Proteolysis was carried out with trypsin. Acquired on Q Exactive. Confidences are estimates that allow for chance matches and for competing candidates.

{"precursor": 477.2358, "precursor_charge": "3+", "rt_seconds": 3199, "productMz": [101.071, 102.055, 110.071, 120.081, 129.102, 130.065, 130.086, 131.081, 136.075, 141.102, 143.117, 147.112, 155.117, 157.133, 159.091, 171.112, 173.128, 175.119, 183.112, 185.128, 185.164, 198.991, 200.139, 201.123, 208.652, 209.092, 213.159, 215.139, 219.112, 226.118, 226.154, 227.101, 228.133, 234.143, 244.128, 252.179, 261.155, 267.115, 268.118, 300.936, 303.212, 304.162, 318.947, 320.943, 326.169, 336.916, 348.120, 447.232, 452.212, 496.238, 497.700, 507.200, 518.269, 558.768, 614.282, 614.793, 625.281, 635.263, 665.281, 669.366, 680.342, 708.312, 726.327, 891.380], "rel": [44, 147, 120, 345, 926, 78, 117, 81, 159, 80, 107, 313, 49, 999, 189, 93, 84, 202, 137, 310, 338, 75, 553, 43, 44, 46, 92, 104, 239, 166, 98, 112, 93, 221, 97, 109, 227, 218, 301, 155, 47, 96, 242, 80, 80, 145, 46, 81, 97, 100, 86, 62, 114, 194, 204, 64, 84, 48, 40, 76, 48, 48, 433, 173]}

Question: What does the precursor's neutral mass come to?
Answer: 1428.686 Da. Working: subtract the proton mass 1.00728 from the m/z, then multiply by 3.

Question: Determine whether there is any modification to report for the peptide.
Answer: No reportable modification.

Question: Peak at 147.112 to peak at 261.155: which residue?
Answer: The match is asparagine (N): gap 114.043, residue mass 114.043.

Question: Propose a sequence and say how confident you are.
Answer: AIEPKDEEAWNK (confidence 0.99)

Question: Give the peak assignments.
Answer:
- y1, 147.112
- y2, 261.155
- y2^2+, 131.081
- y3, 447.232
- y4, 518.269
- y7, 891.380
- y9^2+, 558.768
- b2, 185.128
- y1-H2O, 129.102
- y1-NH3, 130.086
- y2-NH3, 244.128
- y10-H2O^2+, 614.282
- a2, 157.133
- immonium E, 102.055
- immonium W, 159.091